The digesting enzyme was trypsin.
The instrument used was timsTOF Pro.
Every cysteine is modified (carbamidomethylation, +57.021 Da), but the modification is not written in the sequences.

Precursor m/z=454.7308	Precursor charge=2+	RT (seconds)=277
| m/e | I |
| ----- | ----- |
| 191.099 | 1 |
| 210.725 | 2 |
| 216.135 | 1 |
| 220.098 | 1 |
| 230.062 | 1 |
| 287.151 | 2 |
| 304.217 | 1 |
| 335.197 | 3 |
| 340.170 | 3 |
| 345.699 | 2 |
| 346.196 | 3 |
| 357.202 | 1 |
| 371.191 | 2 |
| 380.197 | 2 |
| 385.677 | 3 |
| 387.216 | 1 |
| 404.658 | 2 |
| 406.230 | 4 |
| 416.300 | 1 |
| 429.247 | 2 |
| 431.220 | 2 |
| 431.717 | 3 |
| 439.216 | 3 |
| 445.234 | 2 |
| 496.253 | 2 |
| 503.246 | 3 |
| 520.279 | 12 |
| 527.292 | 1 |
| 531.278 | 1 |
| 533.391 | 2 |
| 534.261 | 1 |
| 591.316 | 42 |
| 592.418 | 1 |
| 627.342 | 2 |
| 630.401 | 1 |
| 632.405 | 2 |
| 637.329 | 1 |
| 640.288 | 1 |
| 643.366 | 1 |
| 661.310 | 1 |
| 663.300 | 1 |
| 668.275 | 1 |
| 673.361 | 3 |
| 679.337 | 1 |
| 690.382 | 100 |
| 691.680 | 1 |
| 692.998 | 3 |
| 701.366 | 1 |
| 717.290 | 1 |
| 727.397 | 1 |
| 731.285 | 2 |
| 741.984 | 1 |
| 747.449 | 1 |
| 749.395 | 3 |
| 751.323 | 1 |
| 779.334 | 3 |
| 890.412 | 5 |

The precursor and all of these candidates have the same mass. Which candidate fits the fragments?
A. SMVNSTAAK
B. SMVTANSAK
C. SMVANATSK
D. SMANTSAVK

Best fit: C

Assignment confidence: confident
Ion assignments: y2-H2O (216.135), y6-H2O++ (287.151), y3 (335.197), y7++ (345.699), y4 (406.230), y5-NH3 (503.246), y5 (520.279), y6 (591.316), y7-NH3 (673.361), y7 (690.382)